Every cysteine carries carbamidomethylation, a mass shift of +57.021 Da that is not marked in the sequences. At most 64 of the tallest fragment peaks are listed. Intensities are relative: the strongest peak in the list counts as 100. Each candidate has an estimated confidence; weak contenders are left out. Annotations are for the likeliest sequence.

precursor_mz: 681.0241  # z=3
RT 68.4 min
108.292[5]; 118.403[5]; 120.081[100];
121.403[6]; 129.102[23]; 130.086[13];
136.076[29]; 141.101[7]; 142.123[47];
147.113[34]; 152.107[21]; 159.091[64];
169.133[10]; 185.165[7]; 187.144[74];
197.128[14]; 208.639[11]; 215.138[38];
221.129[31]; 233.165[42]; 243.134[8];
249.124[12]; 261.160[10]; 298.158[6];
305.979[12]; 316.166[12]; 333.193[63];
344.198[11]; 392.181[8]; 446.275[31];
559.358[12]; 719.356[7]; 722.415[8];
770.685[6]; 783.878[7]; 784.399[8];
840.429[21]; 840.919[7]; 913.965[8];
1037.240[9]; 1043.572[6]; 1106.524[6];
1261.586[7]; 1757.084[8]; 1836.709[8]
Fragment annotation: y1 +K (147.113), y2 +W (333.193), y3 +L (446.275), y4 +I (559.358), y5 +Y (722.415), y11++ (719.356), y12++ +E (783.878), y13++ +L (840.429), y14++ +F (913.965), b2 +LT (215.138), y1-H2O (129.102), y1-NH3 (130.086), y2-NH3 (316.166), b2-H2O (197.128), b3-H2O (344.198), a2 (187.144), int(TF-CO) (221.129), int(FL-CO) (233.165), int(LE) (243.134), int(TF) (249.124), int(FL) (261.160), int(DLY) (392.181), immonium F (120.081), immonium Y (136.076), immonium W (159.091)
Assignment: LTFLEEDDKDLYILWK - near certain
Modifications: none | Elemental formula: C97H145N19O29 | Calculated monoisotopic mass: 2040.0456 Da | Precursor error: +2.4 ppm | Backbone bonds with an ion: 9 of 15 | From protein: Dipeptidyl peptidase 3 (DPP3, Q9NY33) | Position in protein: 424-439 | Organism: Homo sapiens | Observed mass: 2040.050 Da

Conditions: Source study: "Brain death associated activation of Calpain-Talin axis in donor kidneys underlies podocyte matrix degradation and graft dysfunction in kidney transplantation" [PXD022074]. organism=Homo sapiens. Sample details: run type: fraction series; material: kidney cortex biopsy, pooled; fraction: gel slice 09. The digesting enzyme was trypsin. The experiment used Q Exactive HF as its mass spectrometer.